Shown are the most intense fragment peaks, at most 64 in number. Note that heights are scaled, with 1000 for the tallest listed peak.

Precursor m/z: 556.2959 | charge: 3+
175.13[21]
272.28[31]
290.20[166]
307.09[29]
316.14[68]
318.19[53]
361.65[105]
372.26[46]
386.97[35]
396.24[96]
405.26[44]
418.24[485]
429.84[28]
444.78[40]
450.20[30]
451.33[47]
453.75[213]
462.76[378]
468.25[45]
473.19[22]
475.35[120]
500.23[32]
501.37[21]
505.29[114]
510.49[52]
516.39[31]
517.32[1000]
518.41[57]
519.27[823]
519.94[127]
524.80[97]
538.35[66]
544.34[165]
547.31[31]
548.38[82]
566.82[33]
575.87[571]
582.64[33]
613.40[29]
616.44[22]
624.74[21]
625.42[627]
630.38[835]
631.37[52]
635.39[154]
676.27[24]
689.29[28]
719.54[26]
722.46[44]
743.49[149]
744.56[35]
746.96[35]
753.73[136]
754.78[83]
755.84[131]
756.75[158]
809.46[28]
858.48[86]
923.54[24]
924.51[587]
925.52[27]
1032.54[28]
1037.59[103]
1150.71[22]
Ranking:
#1 [+304.2071]-GIC[+57.0215]SSDILVQDR, secure
Chemical formula: C63[13C]7H120N18[15N]2O24S | Theoretical neutral mass: 1665.8681 Da | Precursor mass error: -1.3 ppm | Matched intensity: 77% | Backbone bonds with an ion: 10 of 11 | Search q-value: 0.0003 | Protein match: E3 ubiquitin-protein ligase RNF213 (RNF213, Q63HN8) | Residues: 2916-2927 | Taxon: Homo sapiens | Order not shown by the fragments: G1-I2
What each peak is:
175.13[21] y1
272.28[31] n/a
290.20[166] y2
307.09[29] n/a
316.14[68] n/a
318.19[53] n/a
361.65[105] b4(2+)
372.26[46] y6(2+)
386.97[35] n/a
396.24[96] n/a
405.26[44] n/a
418.24[485] y3
429.84[28] y7(2+)
444.78[40] n/a
450.20[30] n/a
451.33[47] n/a
453.75[213] b6-H2O(2+)
462.76[378] b6(2+)
468.25[45] n/a
473.19[22] n/a
475.35[120] b2
500.23[32] n/a
501.37[21] n/a
505.29[114] n/a
510.49[52] n/a
516.39[31] n/a
517.32[1000] y4
518.41[57] y4 iso1
519.27[823] b7(2+)
519.94[127] n/a
524.80[97] n/a
538.35[66] n/a
544.34[165] n/a
547.31[31] n/a
548.38[82] n/a
566.82[33] b8-H2O(2+)
575.87[571] b8(2+)
582.64[33] n/a
613.40[29] y5-NH3
616.44[22] b9-H2O(2+)
624.74[21] n/a
625.42[627] b9(2+)
630.38[835] y5
631.37[52] y5 iso1
635.39[154] b3
676.27[24] n/a
689.29[28] n/a
719.54[26] n/a
722.46[44] b4
743.49[149] y6
744.56[35] y6 iso1
746.96[35] b11(2+)
753.73[136] n/a
754.78[83] n/a
755.84[131] n/a
756.75[158] n/a
809.46[28] b5
858.48[86] y7
923.54[24] n/a
924.51[587] b6
925.52[27] b6 iso1
1032.54[28] y9
1037.59[103] b7
1150.71[22] b8

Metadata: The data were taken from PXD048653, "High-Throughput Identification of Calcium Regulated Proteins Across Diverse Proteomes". The biological material was derived from Homo sapiens. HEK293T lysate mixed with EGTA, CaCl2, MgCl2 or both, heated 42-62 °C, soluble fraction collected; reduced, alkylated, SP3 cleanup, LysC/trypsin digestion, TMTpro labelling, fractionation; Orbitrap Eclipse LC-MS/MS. Recorded for this sample: strain: HEK293T; material: cell lysate, soluble fraction after heating; treatment: thermal gradient 42-62 °C (PISA); fraction: 2. Enzyme: trypsin. The spectra come from Orbitrap Eclipse, and fragmentation was by CID. Fragment masses are of low resolution, good to about 0.5 m/z.